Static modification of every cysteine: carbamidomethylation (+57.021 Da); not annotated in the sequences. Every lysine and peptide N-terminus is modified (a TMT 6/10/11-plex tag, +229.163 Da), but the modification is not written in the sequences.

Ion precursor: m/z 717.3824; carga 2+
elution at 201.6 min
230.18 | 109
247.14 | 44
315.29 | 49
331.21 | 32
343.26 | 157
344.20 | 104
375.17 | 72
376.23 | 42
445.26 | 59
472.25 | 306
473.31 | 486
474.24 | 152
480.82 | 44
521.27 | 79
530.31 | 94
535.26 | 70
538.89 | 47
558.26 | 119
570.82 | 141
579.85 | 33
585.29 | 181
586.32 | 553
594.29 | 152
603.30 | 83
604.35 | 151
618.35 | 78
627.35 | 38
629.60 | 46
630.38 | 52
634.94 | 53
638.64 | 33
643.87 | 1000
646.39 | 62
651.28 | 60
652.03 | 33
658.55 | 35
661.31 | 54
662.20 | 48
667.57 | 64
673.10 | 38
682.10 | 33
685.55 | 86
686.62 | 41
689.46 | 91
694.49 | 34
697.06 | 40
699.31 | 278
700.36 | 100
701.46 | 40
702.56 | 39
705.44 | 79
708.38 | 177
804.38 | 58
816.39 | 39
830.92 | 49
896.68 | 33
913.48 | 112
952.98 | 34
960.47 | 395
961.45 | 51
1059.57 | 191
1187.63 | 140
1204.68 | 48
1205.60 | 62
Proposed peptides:
1. QYPWGVVQVE - 99%
Modified residues: only the fixed ones
Explained intensity: 22%
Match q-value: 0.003
Observed mass: 1432.750 Da
Peptide ends: one end was not made by the enzyme
Order not fixed by the main ion series: Q1-Y2, G5-V6, V9-E10
Marked peaks: y2+ +VE (247.14), y3+ +Q (375.17), y4+ +V (474.24), y6+ +GV (630.38), y7+ +W (816.39), y8+ +P (913.48), b2+ +QY (521.27), b3+ +P (618.35), b4+ +W (804.38), b6+ +GV (960.47), b7+ +V (1059.57), b8+ +Q (1187.63), precursor-H2O++ (708.38), b6+ isotope (961.45)

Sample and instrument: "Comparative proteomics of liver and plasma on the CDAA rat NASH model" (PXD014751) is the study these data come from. Biological source: Rattus norvegicus. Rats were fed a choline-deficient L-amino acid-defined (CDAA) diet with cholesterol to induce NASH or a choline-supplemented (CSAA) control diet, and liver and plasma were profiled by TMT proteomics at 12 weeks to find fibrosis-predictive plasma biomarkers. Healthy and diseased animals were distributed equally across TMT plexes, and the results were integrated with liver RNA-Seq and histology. Recorded for this sample: strain: Han Wistar (RjHan:WI); time: 12 weeks on diet; diet: CDAA and CSAA animals mixed in one TMT plex. Proteolysis was carried out with trypsin. Measured on Orbitrap Fusion Lumos (CID). Low-resolution MS/MS; allow 0.5 m/z on fragment masses.